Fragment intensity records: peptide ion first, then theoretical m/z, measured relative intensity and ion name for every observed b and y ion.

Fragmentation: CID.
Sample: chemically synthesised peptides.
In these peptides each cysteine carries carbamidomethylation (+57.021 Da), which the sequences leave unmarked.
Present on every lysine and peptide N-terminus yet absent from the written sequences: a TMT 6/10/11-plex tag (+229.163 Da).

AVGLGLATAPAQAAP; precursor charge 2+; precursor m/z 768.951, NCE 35
[
400.276 (3%) = b2
457.297 (3%) = b3
554.293 (27%) = y6
570.381 (3%) = b4
625.330 (6%) = y7
726.378 (6%) = y8
740.487 (21%) = b6
811.524 (21%) = b7
912.572 (15%) = b8
983.609 (100%) = b9
1151.699 (6%) = b11
1350.794 (3%) = b13
]

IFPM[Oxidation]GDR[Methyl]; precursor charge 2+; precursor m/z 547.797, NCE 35
[
189.135 (64%) = y1
304.162 (1%) = y2
343.254 (45%) = b1
361.183 (5%) = y3
490.323 (51%) = b2
508.218 (9%) = y4
587.375 (3%) = b3
605.271 (22%) = y5
734.411 (9%) = b4
752.340 (44%) = y6
791.432 (7%) = b5
906.459 (100%) = b6
]

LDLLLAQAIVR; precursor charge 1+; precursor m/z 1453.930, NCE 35
[
458.309 (12%) = y4
571.365 (10%) = b3
657.404 (2%) = y6
684.449 (21%) = b4
770.488 (1%) = y7
797.533 (26%) = b5
868.570 (22%) = b6
883.572 (2%) = y8
996.656 (100%) = y9
1067.666 (34%) = b8
1111.683 (4%) = y10
1180.750 (22%) = b9
1279.819 (13%) = b10
]

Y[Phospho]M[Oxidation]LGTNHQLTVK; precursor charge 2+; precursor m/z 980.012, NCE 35
[
376.276 (100%) = y1
473.200 (15%) = b1
475.344 (24%) = y2
477.800 (5%) = y6 2+
576.392 (62%) = y3
613.856 (2%) = y9 2+
620.235 (15%) = b2
635.778 (7%) = b8 2+
670.398 (12%) = y10 2+
689.476 (55%) = y4
733.319 (26%) = b3
742.844 (7%) = b10 2+
743.916 (8%) = y11 2+
790.341 (9%) = b4
792.378 (4%) = b11 2+
817.534 (46%) = y5
891.388 (58%) = b5
954.593 (77%) = y6
1005.431 (24%) = b6
1068.636 (25%) = y7
1142.490 (19%) = b7
1169.684 (16%) = y8
1226.705 (34%) = y9
1270.549 (26%) = b8
1339.790 (12%) = y10
1383.633 (26%) = b9
1484.681 (6%) = b10
1486.825 (16%) = y11
1583.749 (20%) = b11
]

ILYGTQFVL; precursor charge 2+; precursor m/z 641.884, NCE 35
[
456.338 (17%) = b2
619.402 (17%) = b3
905.529 (50%) = b6
1052.598 (100%) = b7
]

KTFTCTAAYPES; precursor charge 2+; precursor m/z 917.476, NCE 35
[
332.145 (4%) = y3
495.209 (4%) = y4
587.428 (2%) = b1
599.339 (9%) = b6 2+
634.857 (35%) = b7 2+
670.376 (100%) = b8 2+
738.330 (15%) = y7
751.908 (90%) = b9 2+
800.434 (1%) = b10 2+
835.544 (1%) = b3
864.955 (17%) = b11 2+
936.592 (1%) = b4
1096.623 (1%) = b5
1197.670 (2%) = b6
1268.707 (5%) = b7
1339.744 (13%) = b8
1502.808 (27%) = b9
]

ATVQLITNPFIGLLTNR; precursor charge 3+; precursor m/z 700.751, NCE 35
[
289.162 (12%) = y2
301.207 (1%) = b1
390.210 (36%) = y3
402.255 (1%) = b2
501.323 (6%) = b3
503.294 (34%) = y4
515.806 (48%) = y9 2+
572.827 (22%) = y10 2+
616.378 (26%) = y5
623.351 (24%) = y11 2+
629.382 (31%) = b4
673.399 (100%) = y6
679.893 (29%) = y12 2+
736.435 (4%) = y13 2+
742.466 (85%) = b5
786.483 (24%) = y7
800.464 (19%) = y14 2+
849.999 (1%) = y15 2+
855.550 (52%) = b6
900.523 (1%) = y16 2+
933.552 (6%) = y8
956.598 (15%) = b7
1030.604 (62%) = y9
1070.641 (39%) = b8
1144.647 (11%) = y10
1245.695 (10%) = y11
]

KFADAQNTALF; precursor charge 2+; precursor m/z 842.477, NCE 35
[
560.332 (5%) = b6 2+
587.428 (2%) = b1
617.353 (14%) = b7 2+
667.877 (32%) = b8 2+
703.396 (89%) = b9 2+
734.497 (1%) = b2
759.938 (100%) = b10 2+
764.394 (2%) = y7
805.534 (2%) = b3
920.561 (12%) = b4
991.598 (2%) = b5
1119.656 (3%) = b6
1233.699 (1%) = b7
]

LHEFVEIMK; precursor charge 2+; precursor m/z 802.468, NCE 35
[
343.254 (38%) = b1
375.225 (2%) = y4 2+
376.276 (41%) = y1
378.716 (2%) = b4 2+
480.313 (38%) = b2
492.771 (3%) = b6 2+
507.316 (56%) = y2
549.313 (1%) = b7 2+
609.356 (63%) = b3
620.400 (58%) = y3
631.344 (20%) = y8 2+
749.443 (70%) = y4
756.424 (50%) = b4
848.511 (48%) = y5
855.493 (43%) = b5
984.535 (59%) = b6
995.580 (100%) = y6
1097.619 (39%) = b7
1124.622 (51%) = y7
1228.660 (20%) = b8
1261.681 (71%) = y8
]

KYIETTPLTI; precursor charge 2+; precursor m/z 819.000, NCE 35
[
443.286 (17%) = y4
544.334 (3%) = y5
547.337 (9%) = b5 2+
587.428 (4%) = b1
597.860 (68%) = b6 2+
646.387 (5%) = b7 2+
702.929 (100%) = b8 2+
750.491 (3%) = b2
753.453 (88%) = b9 2+
863.576 (5%) = b3
992.618 (9%) = b4
1050.572 (1%) = y9
1093.666 (8%) = b5
1194.714 (57%) = b6
1404.850 (3%) = b8
]

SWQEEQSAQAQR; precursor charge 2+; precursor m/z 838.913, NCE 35
[
303.178 (6%) = y2
317.202 (34%) = b1
374.215 (14%) = y3
502.273 (20%) = y4
503.282 (37%) = b2
573.310 (23%) = y5
631.340 (63%) = b3
660.342 (45%) = y6
760.383 (100%) = b4
788.401 (89%) = y7
889.425 (88%) = b5
917.444 (93%) = y8
1017.484 (61%) = b6
1046.486 (72%) = y9
1104.516 (38%) = b7
1174.545 (53%) = y10
1175.553 (54%) = b8
1303.612 (52%) = b9
1360.624 (66%) = y11
1374.649 (32%) = b10
1502.707 (43%) = b11
]

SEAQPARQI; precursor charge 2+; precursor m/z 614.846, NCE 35
[
260.160 (3%) = y2
317.202 (11%) = b1
356.709 (2%) = y6 2+
416.262 (6%) = y3
446.245 (51%) = b2
485.269 (98%) = b7 2+
487.299 (4%) = y4
517.282 (27%) = b3
549.299 (45%) = b8 2+
584.352 (83%) = y5
645.341 (100%) = b4
712.410 (6%) = y6
742.393 (2%) = b5
783.447 (52%) = y7
813.430 (20%) = b6
912.490 (12%) = y8
969.531 (5%) = b7
]

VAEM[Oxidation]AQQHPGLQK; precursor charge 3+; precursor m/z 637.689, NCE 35
[
329.239 (4%) = b1
376.276 (11%) = y1
386.250 (43%) = y5 2+
454.779 (7%) = y6 2+
504.334 (11%) = y2
529.318 (7%) = b3
570.787 (29%) = b8 2+
618.357 (4%) = y9 2+
674.440 (14%) = y4
676.354 (7%) = b4
704.366 (7%) = b11 2+
747.391 (4%) = b5
771.493 (100%) = y5
791.914 (4%) = y12 2+
875.449 (7%) = b6
908.552 (4%) = y6
1003.508 (18%) = b7
1140.567 (7%) = b8
]

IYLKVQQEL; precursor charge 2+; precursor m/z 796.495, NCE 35
[
343.254 (13%) = b1
488.833 (20%) = b4 2+
506.318 (11%) = b2
538.368 (11%) = b5 2+
602.397 (29%) = b6 2+
619.402 (9%) = b3
666.426 (54%) = b7 2+
730.948 (100%) = b8 2+
973.588 (13%) = y6
976.660 (11%) = b4
1075.728 (10%) = b5
1086.672 (10%) = y7
1203.786 (7%) = b6
1249.735 (25%) = y8
]